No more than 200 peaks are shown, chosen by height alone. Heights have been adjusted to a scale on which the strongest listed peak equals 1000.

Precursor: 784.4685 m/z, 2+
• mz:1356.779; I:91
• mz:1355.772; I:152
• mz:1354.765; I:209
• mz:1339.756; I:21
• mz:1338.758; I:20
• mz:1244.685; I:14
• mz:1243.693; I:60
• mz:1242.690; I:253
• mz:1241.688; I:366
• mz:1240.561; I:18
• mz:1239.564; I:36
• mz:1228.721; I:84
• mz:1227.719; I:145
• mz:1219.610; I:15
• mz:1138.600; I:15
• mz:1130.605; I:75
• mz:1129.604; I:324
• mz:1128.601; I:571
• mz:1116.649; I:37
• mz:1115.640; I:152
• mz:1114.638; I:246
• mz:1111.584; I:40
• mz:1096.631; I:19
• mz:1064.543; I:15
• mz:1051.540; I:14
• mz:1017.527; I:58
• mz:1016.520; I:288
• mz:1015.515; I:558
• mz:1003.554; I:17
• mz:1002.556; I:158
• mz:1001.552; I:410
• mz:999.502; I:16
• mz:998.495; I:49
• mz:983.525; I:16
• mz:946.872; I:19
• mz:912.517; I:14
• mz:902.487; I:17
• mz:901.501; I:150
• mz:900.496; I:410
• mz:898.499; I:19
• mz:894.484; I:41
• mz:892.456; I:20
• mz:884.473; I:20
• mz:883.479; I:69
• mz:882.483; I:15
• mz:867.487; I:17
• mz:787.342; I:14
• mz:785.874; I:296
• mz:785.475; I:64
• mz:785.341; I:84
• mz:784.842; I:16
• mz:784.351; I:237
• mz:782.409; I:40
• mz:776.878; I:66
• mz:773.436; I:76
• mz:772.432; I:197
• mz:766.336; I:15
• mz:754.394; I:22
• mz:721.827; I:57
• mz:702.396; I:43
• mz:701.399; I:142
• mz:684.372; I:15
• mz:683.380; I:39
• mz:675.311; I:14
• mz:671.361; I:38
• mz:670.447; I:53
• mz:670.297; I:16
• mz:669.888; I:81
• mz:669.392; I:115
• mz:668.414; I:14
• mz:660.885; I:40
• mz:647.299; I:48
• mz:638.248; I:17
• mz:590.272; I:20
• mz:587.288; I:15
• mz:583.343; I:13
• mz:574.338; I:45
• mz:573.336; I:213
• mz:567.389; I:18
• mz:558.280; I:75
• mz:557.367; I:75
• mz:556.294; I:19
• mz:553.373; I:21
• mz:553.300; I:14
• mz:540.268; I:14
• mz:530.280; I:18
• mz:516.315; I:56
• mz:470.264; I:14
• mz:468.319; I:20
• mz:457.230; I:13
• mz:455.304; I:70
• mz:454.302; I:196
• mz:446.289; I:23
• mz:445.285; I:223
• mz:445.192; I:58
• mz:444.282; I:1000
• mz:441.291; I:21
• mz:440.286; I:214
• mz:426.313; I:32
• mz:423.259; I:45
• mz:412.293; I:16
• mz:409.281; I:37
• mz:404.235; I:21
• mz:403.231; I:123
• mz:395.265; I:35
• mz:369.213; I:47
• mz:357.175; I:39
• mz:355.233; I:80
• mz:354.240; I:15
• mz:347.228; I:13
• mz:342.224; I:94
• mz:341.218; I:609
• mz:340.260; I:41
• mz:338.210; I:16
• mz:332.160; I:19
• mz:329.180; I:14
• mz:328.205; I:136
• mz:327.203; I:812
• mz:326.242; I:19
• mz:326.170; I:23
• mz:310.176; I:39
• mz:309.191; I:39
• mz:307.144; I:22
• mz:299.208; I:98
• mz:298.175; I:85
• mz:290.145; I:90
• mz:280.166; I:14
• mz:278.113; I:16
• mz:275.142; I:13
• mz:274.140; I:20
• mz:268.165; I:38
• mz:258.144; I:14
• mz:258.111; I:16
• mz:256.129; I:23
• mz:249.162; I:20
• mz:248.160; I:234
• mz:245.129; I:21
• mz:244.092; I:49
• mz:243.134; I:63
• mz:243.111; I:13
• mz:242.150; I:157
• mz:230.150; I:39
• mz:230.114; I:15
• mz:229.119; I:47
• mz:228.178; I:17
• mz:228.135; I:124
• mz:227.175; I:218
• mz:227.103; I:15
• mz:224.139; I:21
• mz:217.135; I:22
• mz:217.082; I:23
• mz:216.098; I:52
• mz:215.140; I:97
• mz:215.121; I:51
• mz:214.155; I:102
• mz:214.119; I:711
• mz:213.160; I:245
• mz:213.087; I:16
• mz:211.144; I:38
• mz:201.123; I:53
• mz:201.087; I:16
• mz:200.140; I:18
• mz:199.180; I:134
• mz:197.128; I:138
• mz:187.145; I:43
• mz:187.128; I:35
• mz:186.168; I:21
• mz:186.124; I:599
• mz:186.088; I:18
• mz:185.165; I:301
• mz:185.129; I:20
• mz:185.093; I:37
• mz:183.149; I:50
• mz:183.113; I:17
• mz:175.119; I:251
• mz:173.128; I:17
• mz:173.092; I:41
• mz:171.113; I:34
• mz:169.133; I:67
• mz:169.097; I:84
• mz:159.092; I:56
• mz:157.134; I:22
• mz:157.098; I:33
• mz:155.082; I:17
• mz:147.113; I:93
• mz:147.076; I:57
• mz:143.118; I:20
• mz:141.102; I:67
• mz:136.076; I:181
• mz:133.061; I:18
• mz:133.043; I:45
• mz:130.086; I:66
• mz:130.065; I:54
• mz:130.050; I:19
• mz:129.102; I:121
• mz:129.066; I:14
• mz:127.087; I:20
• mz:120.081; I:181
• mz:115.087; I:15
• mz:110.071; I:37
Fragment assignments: [(147.11, "y1+ +K"), (248.16, "y2+ +T"), (347.23, "y3+ +V"), (444.28, "y4+ +P"), (557.37, "y5+ +L"), (670.45, "y6+ +L"), (900.50, "y8+ +DD"), (1001.55, "y9+ +T"), (1114.64, "y10+ +L"), (1227.72, "y11+ +L"), (213.16, "b2+ +LV"), (341.22, "b3+ +Q"), (454.30, "b4+ +L"), (567.39, "b5+ +L"), (129.10, "y1-H2O+"), (130.09, "y1-NH3+"), (230.15, "y2-H2O+"), (883.48, "y8-NH3+"), (1096.63, "y10-H2O+"), (1338.76, "y12-NH3+"), (669.39, "y12-H2O++"), (185.17, "a2+"), (280.17, "internal PVT-H2O"), (298.18, "internal PVT"), (355.23, "internal QLL"), (445.19, "internal LTDD"), (457.23, "internal DDLL"), (186.17, "a2+ iso1"), (249.16, "y2+ iso1"), (342.22, "b3+ iso1"), (445.29, "y4+ iso1"), (446.29, "y4+ iso2"), (455.30, "b4+ iso1"), (669.89, "y12-H2O++ iso1"), (901.50, "y8+ iso1"), (1002.56, "y9+ iso1"), (1003.55, "y9+ iso2"), (1115.64, "y10+ iso1"), (1116.65, "y10+ iso2"), (1228.72, "y11+ iso1"), (1339.76, "y12-NH3+ iso1")]
Interpretation: LVQLLTDDLLPVTK
Posterior probability: 0.99
Modified residues: none | Explained intensity: 33% | Bonds covered: 11 of 13 | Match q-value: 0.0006 | Source protein: Uncharacterized protein (GL50803_009183, A8BEW2) | Protein positions: 1008-1021 | Protein's organism: Giardia intestinalis | Cleavage: one end was not made by the enzyme | Order not fixed by the main ion series: L1-V2

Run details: In terms of species, the sample is from Giardia lamblia ATCC 50803. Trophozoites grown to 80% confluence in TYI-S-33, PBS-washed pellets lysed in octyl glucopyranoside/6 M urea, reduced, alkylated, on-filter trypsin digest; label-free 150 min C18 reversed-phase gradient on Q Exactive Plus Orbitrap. Conditions of this sample: material: trophozoite cells; medium: TYI-S-33; strain: WB-C6; genotype: parental, metronidazole sensitive. Enzyme: trypsin. Note that the data were acquired on Q Exactive Plus with HCD fragmentation.